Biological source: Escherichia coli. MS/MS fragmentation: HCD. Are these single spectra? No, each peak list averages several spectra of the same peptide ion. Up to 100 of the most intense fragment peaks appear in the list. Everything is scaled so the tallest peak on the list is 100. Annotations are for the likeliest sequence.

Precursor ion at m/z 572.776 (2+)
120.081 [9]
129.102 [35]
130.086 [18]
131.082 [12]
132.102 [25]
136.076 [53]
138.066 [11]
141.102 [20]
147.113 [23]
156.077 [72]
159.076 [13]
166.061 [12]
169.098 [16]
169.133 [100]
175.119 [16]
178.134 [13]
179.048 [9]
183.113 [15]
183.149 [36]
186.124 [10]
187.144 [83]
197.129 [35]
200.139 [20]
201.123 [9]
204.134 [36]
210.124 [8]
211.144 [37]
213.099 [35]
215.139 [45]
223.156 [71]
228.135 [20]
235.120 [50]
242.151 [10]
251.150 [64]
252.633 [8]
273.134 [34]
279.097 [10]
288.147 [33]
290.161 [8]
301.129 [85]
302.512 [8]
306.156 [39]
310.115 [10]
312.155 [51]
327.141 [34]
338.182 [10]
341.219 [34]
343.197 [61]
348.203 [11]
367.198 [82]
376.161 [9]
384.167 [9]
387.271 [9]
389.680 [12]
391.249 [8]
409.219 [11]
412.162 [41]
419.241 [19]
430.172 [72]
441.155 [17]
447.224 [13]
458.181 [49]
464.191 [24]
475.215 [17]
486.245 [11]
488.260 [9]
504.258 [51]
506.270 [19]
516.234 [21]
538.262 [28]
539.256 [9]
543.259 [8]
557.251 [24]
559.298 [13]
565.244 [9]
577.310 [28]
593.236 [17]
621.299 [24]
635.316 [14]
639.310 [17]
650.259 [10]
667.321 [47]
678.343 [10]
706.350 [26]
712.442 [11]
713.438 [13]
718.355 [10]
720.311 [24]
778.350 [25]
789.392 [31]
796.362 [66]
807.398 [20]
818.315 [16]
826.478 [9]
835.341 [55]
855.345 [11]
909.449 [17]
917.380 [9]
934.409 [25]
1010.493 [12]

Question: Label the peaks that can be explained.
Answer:
136.076	imm Y
138.066	y1-H2O
156.077	y1
183.149	a2
211.144	b2
213.099	y2
310.115	y3-NH3
327.141	y3
441.155	y4-NH3
458.181	y4
516.234	y9^2
557.251	y5
720.311	y6
818.315	y7-NH3
835.341	y7
917.380	y8-NH3
934.409	y8

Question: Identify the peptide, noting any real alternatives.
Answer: LPVDYVMNGH, 0.99